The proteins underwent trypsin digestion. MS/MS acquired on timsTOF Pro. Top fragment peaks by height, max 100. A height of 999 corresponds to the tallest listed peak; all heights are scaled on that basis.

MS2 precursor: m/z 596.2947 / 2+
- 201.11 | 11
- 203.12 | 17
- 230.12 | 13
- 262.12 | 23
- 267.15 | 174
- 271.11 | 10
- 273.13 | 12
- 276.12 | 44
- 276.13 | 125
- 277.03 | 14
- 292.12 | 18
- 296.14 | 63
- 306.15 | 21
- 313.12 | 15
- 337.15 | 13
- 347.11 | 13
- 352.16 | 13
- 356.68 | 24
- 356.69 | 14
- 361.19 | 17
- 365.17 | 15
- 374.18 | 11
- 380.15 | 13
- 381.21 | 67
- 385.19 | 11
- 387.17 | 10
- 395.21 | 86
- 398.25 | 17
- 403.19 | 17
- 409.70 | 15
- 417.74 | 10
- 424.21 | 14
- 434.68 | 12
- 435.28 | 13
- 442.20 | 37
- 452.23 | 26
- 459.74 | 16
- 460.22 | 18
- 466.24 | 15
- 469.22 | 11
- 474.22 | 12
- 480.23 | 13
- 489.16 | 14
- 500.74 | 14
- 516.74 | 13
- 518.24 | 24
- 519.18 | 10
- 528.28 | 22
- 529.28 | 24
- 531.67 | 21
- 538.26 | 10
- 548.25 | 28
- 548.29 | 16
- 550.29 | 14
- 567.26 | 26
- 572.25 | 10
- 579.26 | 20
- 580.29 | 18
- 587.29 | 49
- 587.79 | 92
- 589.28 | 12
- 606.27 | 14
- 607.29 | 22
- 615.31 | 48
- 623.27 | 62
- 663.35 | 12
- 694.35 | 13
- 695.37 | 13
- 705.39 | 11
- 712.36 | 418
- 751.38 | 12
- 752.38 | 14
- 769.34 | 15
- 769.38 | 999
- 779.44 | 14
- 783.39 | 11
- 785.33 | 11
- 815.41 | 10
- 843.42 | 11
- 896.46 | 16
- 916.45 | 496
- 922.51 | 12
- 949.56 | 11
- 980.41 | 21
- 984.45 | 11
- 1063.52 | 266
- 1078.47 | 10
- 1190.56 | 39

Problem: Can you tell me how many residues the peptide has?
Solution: Number of residues: 11.

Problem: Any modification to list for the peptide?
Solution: No, nothing to report.

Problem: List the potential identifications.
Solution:
1. GAFFGPSFAYK (prob. 99%)

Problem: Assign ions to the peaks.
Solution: b3 at 276.13 | internal FFG at 352.16 | y6^2 at 356.69 | y3 at 381.21 | y7^2 at 385.19 | internal PSFA at 403.19 | a5 at 452.23 | b5 at 480.23 | y4 at 528.28 | prec-H2O^2 at 587.29 | prec-NH3^2 at 587.79 | y5 at 615.31 | y6-H2O at 694.35 | y6 at 712.36 | y7-H2O at 751.38 | y7 at 769.38 | y8 at 916.45 | y9 at 1063.52

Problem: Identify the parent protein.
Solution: DUF3472 domain-containing protein (Amuc_1603, B2ULN6), residues 209 to 219.

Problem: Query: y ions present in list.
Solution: y3, y4, y5, y6, y7, y8 and y9.

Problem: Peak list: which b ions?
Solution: b3 and b5.